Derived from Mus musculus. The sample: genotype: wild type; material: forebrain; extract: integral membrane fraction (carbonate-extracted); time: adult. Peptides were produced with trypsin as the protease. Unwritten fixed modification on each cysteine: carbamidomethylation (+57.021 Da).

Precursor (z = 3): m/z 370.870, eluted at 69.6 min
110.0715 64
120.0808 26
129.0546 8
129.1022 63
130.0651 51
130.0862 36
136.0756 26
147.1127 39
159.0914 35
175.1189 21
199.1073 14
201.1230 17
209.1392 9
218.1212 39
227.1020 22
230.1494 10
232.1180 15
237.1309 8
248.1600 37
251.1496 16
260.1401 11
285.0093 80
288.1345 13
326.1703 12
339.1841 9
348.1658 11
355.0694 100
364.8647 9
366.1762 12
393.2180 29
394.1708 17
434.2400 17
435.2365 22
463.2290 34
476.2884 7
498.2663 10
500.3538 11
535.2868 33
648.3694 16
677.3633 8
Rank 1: PEVHLTWTK 0.99
PTMs: none
Formula: C52H79N13O14
Calculated mass: 1109.5869 Da
Share of listed intensity explained: 59%
Bonds covered: 7 of 8
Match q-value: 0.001
Protein: Solute carrier family 12 member 5 (Slc12a5, Q91V14)
Protein positions: 1024-1032
Organism: Mus musculus
Measured neutral mass: 1109.588 Da
Residues whose order the peaks leave open: P1-E2
Matched peaks:
110.0715 64 immonium H
120.0808 26 n/a
129.0546 8 n/a
129.1022 63 y1-H2O
130.0651 51 n/a
130.0862 36 y1-NH3
136.0756 26 n/a
147.1127 39 y1
159.0914 35 immonium W
175.1189 21 n/a
199.1073 14 a2
201.1230 17 n/a
209.1392 9 n/a
218.1212 39 n/a
227.1020 22 b2
230.1494 10 y2-H2O
232.1180 15 b4++
237.1309 8 n/a
248.1600 37 y2
251.1496 16 internal HL
260.1401 11 internal TW-CO
285.0093 80 n/a
288.1345 13 internal TW
326.1703 12 b3
339.1841 9 b6++
348.1658 11 internal EVH-H2O
355.0694 100 n/a
364.8647 9 precursor-H2O+++
366.1762 12 internal EVH
393.2180 29 y6++
394.1708 17 n/a
434.2400 17 y3
435.2365 22 a4
463.2290 34 b4
476.2884 7 n/a
498.2663 10 y8-H2O++
500.3538 11 n/a
535.2868 33 y4
648.3694 16 y5
677.3633 8 b6